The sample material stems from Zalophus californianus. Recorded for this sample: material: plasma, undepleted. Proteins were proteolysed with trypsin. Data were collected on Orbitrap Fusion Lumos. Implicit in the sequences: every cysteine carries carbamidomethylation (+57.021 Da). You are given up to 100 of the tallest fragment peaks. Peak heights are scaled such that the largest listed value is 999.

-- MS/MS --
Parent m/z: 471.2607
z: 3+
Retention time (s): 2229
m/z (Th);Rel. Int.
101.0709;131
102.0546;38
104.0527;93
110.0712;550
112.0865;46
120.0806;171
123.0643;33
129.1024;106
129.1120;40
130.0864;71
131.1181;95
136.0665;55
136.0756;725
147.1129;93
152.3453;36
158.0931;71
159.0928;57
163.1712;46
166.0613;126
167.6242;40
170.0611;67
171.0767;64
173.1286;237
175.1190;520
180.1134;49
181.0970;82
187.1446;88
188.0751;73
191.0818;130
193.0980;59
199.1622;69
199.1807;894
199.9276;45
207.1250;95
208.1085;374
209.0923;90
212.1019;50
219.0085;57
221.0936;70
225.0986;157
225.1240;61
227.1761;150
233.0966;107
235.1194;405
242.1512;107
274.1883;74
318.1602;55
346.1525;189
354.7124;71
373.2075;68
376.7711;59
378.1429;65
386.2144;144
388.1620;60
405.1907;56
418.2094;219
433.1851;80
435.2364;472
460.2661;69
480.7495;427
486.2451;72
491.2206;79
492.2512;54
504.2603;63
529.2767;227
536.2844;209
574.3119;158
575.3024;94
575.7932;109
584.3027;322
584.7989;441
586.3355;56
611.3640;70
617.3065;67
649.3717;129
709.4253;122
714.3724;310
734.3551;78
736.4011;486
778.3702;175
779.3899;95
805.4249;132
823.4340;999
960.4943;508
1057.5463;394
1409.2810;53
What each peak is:
* 175.1190 = y1
* 435.2364 = y3
* 536.2844 = y4
* 649.3717 = y5
* 736.4011 = y6
* 823.4340 = y7
* 960.4943 = y8
* 480.7495 = y8^2
* 1057.5463 = y9
* 529.2767 = y9^2
* 227.1761 = b2
* 158.0931 = y1-NH3
* 418.2094 = y3-NH3
* 805.4249 = y7-H2O
* 584.3027 = y10-H2O^2
* 584.7989 = y10-NH3^2
* 373.2075 = b7-H2O^2
* 199.1807 = a2
* 207.1250 = internal PH-CO
* 225.0986 = internal HS
* 235.1194 = internal PH
* 242.1512 = internal IQ
* 101.0709 = Imm-Q
* 110.0712 = Imm-H
* 112.0865 = Imm-R-NH3
* 136.0756 = Imm-Y
Interpretation: LIQPHSSLTPYR [firm]
Explained intensity: 62%
Cleavages seen: 9 of 11
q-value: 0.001
Source protein: Fibrinogen beta chain (FGB, A0A6J2DE39)
Observed mass: 1410.760 Da
Order not shown by the fragments: P10-Y11